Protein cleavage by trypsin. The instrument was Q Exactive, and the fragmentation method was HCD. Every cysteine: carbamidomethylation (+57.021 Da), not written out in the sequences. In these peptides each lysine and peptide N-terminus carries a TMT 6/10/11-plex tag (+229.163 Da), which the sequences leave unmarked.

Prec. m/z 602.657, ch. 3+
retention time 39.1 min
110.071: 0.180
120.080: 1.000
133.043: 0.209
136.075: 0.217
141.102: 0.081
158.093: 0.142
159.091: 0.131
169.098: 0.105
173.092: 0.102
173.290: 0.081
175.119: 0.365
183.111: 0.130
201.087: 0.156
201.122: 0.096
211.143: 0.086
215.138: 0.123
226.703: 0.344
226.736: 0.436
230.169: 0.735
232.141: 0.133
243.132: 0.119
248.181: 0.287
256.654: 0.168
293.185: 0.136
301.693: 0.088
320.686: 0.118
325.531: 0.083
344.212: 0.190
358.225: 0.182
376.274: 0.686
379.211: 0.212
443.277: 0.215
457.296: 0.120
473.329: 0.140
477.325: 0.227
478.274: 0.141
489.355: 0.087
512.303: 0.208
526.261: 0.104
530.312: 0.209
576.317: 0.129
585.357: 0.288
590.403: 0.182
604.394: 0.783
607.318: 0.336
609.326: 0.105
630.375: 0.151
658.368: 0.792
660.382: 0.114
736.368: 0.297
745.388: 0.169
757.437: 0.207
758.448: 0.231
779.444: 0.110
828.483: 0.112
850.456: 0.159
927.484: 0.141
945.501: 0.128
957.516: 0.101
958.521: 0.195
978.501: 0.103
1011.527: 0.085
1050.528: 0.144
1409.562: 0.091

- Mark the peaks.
  120.080: Imm-F; 158.093: y1-NH3; 175.119: y1; 230.169: intact tag; 232.141: y2; 344.212: b1; 379.211: y3; 443.277: b2; 478.274: y4; 512.303: b3-H2O; 530.312: b3; 607.318: y5; 630.375: a4; 658.368: b4; 736.368: y6; 757.437: b5; 828.483: b6; 957.516: b7; 978.501: y8

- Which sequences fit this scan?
  NVSQVAELEEVFGR (very high)